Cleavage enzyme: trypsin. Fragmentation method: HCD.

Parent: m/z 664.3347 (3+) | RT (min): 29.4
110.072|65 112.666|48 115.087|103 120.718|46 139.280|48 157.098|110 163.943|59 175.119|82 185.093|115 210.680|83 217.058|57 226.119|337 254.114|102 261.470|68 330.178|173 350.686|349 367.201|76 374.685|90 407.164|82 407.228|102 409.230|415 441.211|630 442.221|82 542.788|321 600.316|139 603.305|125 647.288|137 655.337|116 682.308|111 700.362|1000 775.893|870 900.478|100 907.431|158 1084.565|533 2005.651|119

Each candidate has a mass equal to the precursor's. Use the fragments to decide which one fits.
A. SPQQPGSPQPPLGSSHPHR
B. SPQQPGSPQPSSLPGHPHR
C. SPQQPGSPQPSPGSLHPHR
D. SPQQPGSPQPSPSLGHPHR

B fits best. A count of matched b and y ions gives 10 for A, 15 for B, 11 for C and 12 for D.

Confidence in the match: very strong, 99%
What each peak is:
mz,ion
175.12,y1
409.23,y3
603.31,y5
700.36,y6
350.69,y6^2
407.23,y7^2
900.48,y8
1084.57,y10
542.79,y10^2
655.34,y12^2
775.89,y15^2
185.09,b2
441.21,b4
682.31,b7
907.43,b9
157.10,a2
226.12,int(PQ)
110.07,imm. H